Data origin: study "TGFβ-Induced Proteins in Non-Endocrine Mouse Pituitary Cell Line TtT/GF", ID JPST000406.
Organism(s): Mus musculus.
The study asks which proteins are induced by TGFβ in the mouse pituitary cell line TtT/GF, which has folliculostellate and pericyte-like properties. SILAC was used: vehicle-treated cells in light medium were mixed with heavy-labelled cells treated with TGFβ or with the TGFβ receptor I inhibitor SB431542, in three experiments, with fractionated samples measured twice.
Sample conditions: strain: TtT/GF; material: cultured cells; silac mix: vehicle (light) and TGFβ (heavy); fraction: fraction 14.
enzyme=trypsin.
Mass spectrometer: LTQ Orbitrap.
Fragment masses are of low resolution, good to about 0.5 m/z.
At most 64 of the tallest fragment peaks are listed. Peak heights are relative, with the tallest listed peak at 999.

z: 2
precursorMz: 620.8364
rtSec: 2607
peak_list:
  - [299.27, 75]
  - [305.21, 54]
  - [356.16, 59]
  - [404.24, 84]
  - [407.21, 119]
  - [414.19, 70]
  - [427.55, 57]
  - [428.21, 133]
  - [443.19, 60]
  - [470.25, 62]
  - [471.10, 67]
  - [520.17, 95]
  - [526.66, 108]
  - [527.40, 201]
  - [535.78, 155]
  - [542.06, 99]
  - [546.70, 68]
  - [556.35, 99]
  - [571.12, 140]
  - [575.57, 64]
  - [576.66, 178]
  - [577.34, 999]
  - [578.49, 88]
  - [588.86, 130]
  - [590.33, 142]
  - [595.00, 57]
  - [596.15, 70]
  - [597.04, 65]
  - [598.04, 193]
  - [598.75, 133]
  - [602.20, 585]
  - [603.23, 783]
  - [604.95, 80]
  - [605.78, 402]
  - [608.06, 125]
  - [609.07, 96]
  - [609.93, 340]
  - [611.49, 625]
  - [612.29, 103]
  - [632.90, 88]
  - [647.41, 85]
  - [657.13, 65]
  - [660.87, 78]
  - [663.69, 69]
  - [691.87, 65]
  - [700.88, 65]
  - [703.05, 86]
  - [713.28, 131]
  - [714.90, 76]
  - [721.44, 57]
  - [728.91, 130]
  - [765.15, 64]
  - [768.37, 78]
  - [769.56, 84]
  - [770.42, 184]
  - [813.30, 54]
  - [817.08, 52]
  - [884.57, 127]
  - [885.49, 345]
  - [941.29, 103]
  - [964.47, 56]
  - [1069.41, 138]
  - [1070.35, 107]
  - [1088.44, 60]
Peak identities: 428.21: y(3) +QFK(+6.02); 527.40: y(4) +V; 713.28: y(6) +SV; 770.42: y(7) +G; 885.49: y(8) +D; 535.78: y(10)^2 +GQ; 356.16: b(4); 471.10: b(5) +D; 813.30: b(9); 941.29: b(10) +Q; 1088.44: b(11) +F; 611.49: precursor-H2O^2
Likeliest peptide: VAGQDGSVVQFK(+6.02)
How sure: 99%
Next best: none
Chemical formula: C48[13C]6H87N15O18 | Mass error: +2.2 ppm